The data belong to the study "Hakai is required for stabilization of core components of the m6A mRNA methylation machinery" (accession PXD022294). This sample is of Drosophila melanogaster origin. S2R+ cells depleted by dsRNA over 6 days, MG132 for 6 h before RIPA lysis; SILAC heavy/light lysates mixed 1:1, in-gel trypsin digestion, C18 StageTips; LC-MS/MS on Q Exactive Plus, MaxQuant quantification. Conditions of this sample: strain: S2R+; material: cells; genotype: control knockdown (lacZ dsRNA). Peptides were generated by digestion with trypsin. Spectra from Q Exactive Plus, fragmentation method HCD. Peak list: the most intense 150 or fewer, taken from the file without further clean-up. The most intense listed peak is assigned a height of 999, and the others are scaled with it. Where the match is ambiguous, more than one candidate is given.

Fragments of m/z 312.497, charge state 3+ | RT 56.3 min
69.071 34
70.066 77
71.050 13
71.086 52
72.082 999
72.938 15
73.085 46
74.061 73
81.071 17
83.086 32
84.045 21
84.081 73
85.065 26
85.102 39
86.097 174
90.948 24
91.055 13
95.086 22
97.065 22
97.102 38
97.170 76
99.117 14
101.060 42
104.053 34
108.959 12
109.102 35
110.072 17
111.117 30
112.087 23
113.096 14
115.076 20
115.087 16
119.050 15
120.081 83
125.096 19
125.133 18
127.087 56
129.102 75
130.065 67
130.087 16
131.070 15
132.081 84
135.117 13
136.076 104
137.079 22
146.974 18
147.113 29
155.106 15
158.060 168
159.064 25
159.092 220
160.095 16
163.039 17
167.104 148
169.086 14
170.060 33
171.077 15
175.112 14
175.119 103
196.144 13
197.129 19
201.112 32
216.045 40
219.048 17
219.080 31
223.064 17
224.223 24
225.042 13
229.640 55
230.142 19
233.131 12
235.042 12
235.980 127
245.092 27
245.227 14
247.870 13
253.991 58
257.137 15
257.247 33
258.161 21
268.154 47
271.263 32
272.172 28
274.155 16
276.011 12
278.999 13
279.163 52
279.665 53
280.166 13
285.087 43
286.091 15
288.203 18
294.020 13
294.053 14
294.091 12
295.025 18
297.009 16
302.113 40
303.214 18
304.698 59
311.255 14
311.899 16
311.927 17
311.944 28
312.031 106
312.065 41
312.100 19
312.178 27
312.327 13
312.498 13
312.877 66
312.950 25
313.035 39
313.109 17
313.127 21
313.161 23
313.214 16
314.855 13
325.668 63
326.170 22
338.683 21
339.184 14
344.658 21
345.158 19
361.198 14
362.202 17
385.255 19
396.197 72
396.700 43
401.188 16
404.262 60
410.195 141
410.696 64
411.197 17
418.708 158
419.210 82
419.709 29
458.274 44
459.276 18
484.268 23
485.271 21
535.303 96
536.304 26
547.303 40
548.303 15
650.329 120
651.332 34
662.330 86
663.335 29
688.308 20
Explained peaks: 175.119 (y(1)), 303.214 (y(2)), 404.262 (y(3)), 535.303 (y(4)), 268.154 (y(4)^2), 650.329 (y(5)), 325.668 (y(5)^2), 418.708 (y(6)^2), 410.195 (y(6)-NH3^2), 258.161 (a(2)), 312.498 (precursor^3), 72.082 (imm. V), 74.061 (imm. T), 84.081 (imm. K-NH3), 104.053 (imm. M), 112.087 (imm. R-NH3), 159.092 (imm. W), 73.085 (imm. V+i), 160.095 (imm. W+i), 326.170 (y(5)^2+i), 410.696 (y(6)-NH3^2+i), 411.197 (y(6)-NH3^2+2i), 419.210 (y(6)^2+i), 419.709 (y(6)^2+2i), 536.304 (y(4)+i), 651.332 (y(5)+i)
Match: VWDMTKR (99%)
Elemental formula: C41H66N12O11S; Bonds covered: 6 of 6; Source protein: Coatomer subunit alpha (alphaCOP, O77285); Position in protein: 278-284